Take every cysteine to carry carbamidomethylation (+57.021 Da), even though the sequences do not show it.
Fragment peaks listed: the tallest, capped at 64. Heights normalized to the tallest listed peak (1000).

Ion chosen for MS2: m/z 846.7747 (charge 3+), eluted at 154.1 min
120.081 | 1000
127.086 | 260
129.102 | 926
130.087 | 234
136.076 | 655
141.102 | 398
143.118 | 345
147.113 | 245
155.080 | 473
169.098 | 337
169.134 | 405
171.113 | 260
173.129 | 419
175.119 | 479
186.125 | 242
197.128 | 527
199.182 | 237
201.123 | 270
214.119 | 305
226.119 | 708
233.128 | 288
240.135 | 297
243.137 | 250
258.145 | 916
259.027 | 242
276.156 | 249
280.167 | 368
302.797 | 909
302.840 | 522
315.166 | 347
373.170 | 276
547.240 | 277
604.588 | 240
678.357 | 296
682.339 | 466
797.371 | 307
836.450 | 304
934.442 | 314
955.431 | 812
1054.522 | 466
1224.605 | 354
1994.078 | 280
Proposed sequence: APQSTFVNVLGSLGIVSADKYDEK, 0.90
Modified residues: none
Formula: C113H180N28O38
Calculated monoisotopic mass: 2537.3013 Da
Share of listed intensity explained: 46%
Bonds covered: 8 of 23
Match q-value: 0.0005
Protein: Nickel/di-oligopepetide ABC transporter, substrate-binding protein (yntA, B4EXB5)
Location: 144-167
Species: Proteus mirabilis
Order not shown by the fragments: A1-P2, Q3-L13, G14-I15, S17-A18, K20-D22
Matched peaks: {"147.113": "y1", "276.156": "y2", "682.339": "y5", "797.371": "y6", "955.431": "y8", "1054.522": "y9", "1224.605": "y11", "169.098": "b2", "129.102": "y1-H2O", "130.087": "y1-NH3", "258.145": "y2-H2O", "373.170": "y3-H2O", "141.102": "a2", "315.166": "internal ADK", "120.081": "imm(F)", "136.076": "imm(Y)"}

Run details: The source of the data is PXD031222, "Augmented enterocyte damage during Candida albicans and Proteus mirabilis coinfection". Species listed for the study: Candida albicans and Proteus mirabilis HI4320. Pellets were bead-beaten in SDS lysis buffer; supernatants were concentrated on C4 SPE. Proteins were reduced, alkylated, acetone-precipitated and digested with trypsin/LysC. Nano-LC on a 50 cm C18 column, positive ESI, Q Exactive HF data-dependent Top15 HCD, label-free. Sample details: strain: HI4320; medium: KBM cell culture medium; treatment: none (unconditioned medium); time: 5 h. The enzyme used for digestion was trypsin. Instrument used: Q Exactive HF.